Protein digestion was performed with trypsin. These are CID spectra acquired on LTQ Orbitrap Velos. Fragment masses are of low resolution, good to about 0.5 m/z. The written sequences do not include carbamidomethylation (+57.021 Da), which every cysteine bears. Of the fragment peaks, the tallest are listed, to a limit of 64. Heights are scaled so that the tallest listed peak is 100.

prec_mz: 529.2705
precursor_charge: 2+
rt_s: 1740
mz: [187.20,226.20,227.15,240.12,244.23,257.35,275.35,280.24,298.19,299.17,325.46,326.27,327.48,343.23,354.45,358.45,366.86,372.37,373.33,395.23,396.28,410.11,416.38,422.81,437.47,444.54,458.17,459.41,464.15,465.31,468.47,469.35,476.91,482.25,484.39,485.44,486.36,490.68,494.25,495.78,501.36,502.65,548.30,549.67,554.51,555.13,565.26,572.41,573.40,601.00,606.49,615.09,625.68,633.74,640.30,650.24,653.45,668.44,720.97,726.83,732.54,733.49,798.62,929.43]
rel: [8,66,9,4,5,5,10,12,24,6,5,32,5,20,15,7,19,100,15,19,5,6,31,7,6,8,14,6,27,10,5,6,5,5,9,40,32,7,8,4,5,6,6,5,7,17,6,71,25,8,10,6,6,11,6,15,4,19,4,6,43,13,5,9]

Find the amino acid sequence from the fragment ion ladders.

Precursor (2+) at m/z 529.2705: neutral mass 1056.526 Da.

Starting from water plus a proton (19.018), the y series reads from the C-terminus:
y2 275.35: +256.33 = perhaps K/Q + K/Q
y3 372.37: +97.02 = P
y4 485.44: +113.07 = L/I
y5 572.41: +86.97 = S
y6 732.54: +160.13 = C(+57.02)
Remaining mass between the last y ion and MH+: 324.99 = a gap of unknown composition

For the b series, read from the N-terminus and start from a proton (1.007):
b2 227.15: +226.14 = possibly E + P, or L/I + L/I (order not shown)
b3 326.27: +99.12 = V

Together the steps give (226.14 Da)VCSLP(256.33 Da), with each open stretch written as its mass. Leu and Ile weigh the same, so both are written L.

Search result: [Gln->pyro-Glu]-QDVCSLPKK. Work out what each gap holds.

[Gln->pyro-Glu]-QD accounts for the 226.14 gap (calc. 226.059).
KK accounts for the 256.33 gap (calc. 256.190).
The peptide's calculated mass is 1056.527 Da.

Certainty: secure, 99%
Matched peaks: 275.35 (y2 +KK), 372.37 (y3 +P), 485.44 (y4 +L), 572.41 (y5 +S), 732.54 (y6 +C), 366.86 (y6 2+), 416.38 (y7 2+ +V), 227.15 (b2 +[Gln->pyro-Glu]-QD), 326.27 (b3 +V), 257.35 (y2-H2O), 354.45 (y3-H2O), 468.47 (y4-NH3), 554.51 (y5-H2O), 469.35 (b4-NH3), 668.44 (b6-H2O), 298.19 (a3), 373.33 (y3 13C), 733.49 (y6 13C)